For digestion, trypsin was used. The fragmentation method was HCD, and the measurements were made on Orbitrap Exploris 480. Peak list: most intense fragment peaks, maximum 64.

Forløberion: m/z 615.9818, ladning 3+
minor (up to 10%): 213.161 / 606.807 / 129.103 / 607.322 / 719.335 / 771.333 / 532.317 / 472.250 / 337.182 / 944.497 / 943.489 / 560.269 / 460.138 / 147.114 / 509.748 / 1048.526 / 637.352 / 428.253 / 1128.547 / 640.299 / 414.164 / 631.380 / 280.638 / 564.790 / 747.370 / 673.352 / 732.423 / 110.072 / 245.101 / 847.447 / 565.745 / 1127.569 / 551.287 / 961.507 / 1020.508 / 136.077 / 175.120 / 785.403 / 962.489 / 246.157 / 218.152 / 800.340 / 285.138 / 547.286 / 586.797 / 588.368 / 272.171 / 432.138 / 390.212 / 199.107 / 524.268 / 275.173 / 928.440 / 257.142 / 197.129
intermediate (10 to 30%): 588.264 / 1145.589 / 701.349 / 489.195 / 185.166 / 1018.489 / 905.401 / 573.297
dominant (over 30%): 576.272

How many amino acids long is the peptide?
It contains 17 residues.

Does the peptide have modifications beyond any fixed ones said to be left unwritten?
Yes, specifically oxidation on M4.

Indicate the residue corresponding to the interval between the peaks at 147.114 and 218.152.
Subtraction gives 71.038, which matches the residue mass of alanine (A) (71.037).

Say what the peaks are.
y1 +K at 147.114; y2 +A at 218.152; y5 +ADK at 532.317; y6 +V at 631.380; y7 +T at 732.423; y8 +D at 847.447; y9 +N at 961.507; y10 +S at 1048.526; y11 +P at 1145.589; y11^2 at 573.297; b2 +HF at 285.138; b4 +GM[+15.9949] at 489.195; b4^2 at 245.101; b5 +V at 588.264; b6 +I at 701.349; y1-18 at 129.103; y9-18 at 943.489; y9-18^2 at 472.250; y11-18 at 1127.569; y11-17 at 1128.547; y11-17^2 at 564.790; b5-64 at 524.268; b6-64 at 637.352; a2 at 257.142; a5 at 560.269; a6 at 673.352; internal-PSND at 414.164; immonium H at 110.072; y9-18 13C at 944.497

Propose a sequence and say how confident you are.
  HFGM[+15.9949]VIPSNDTVADKAK (0.98)

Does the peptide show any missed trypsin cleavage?
The missed-cleavage count is 1, with no cut after K15.

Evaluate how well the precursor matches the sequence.
From the calculated m/z, 615.9770, an error of +7.8 ppm follows.

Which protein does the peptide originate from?
DUF4198 domain-containing protein (C3Y92_10715, A0A4P6HQY7, Solidesulfovibrio carbinolicus), residues 27 to 43.

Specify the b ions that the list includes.
b2, b4, b5 and b6.